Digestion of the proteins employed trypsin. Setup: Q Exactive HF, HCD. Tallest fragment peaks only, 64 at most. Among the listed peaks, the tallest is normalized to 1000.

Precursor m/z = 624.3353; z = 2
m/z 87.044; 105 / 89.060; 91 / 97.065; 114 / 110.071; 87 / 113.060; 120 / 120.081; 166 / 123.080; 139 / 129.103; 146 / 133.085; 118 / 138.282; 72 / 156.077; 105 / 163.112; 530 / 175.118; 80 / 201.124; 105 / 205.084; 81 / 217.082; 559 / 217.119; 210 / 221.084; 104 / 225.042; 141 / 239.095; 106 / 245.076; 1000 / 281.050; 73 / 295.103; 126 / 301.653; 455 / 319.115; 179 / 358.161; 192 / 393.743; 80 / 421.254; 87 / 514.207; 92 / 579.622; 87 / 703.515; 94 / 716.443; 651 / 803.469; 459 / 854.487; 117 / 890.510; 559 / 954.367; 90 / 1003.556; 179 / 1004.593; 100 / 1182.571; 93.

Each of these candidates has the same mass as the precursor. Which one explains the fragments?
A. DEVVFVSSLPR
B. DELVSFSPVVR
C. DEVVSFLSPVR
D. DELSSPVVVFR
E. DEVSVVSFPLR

Chosen: D (DELSSPVVVFR).

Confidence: 0.99
Assigned peaks: b2 = 245.076, y6 = 716.443, a2 = 217.082, y8 = 890.510, y7 = 803.469, b3 = 358.161, Imm-F = 120.081, LS internal = 201.124, b5-H2O = 514.207, y3 = 421.254, y1 = 175.118